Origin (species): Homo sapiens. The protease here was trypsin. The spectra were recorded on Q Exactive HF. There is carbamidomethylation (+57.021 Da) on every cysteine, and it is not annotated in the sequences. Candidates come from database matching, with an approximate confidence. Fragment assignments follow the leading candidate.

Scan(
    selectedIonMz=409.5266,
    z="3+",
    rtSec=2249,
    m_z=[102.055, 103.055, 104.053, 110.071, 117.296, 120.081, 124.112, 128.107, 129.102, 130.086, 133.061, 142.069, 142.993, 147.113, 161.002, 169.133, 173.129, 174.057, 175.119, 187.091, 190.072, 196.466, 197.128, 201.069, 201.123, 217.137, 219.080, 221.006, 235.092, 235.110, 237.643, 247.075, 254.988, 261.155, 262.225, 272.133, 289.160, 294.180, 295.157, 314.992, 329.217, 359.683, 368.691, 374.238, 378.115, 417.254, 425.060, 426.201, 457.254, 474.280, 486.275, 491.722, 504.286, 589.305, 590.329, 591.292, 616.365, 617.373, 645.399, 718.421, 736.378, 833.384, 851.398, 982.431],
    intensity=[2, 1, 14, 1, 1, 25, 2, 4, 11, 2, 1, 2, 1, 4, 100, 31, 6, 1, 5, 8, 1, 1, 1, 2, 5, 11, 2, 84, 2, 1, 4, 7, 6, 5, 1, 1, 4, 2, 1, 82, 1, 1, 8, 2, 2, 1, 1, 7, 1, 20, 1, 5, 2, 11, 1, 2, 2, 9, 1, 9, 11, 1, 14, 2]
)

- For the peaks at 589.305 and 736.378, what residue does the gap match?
  The two peaks differ by 147.073; this matches phenylalanine (F), residue mass 147.068.

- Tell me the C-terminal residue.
  Arginine [R].

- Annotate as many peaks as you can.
    175.119 y1 +R
  289.160 y2 +N
  417.254 y3 +K
  474.280 y4 +G
  237.643 y4++
  589.305 y5 +D
  295.157 y5++
  736.378 y6 +F
  368.691 y6++
  851.398 y7 +D
  426.201 y7++
  982.431 y8 +M
  491.722 y8++
  272.133 y2-NH3
  457.254 y4-NH3
  359.683 y6-H2O++
  833.384 y7-H2O
  217.137 a2
  378.115 int MMD
  104.053 imm. M
  120.081 imm. F

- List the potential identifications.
  1. LMMDFDGKNR (high)

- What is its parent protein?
  RNA-binding protein 47 (RBM47, A0AV96), residues 102 to 111.

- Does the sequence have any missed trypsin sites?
  The enzyme failed to cut after K8, giving a count of 1.

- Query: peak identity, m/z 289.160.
  mz=289.160; ion=y2; description=the last 2 residues (NR), charge 1+